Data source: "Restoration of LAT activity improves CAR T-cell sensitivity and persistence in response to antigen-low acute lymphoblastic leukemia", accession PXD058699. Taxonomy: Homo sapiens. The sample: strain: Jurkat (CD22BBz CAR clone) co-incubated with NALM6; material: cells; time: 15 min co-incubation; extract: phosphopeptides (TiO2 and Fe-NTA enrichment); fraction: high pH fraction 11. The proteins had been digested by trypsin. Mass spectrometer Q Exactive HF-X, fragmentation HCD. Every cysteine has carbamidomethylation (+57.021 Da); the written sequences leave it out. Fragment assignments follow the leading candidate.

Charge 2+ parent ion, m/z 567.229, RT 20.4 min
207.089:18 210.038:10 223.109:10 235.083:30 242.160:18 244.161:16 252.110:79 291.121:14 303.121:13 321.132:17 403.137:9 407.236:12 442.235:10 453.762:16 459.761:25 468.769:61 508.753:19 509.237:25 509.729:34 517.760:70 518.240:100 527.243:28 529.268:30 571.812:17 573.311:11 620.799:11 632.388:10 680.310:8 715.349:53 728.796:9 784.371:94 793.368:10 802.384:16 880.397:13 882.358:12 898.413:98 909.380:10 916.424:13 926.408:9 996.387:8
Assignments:
- 442.235: y(4)+
- 529.268: y(5)+
- 715.349: y(6)+
- 882.358: y(7)+
- 996.387: y(8)+
- 252.110: b(2)+
- 784.371: y(7)-H3PO4+
- 898.413: y(8)-H3PO4+
- 235.083: b(2)-NH3+
- 321.132: b(3)-H3PO4+
- 518.240: precursor-H3PO4++
Possible identities: {"HNS[Phospho]WSSSSR[Label:13C(6)]": 0.99}
Formula: C36[13C]6H63N16O19P; Intensity explained: 50%; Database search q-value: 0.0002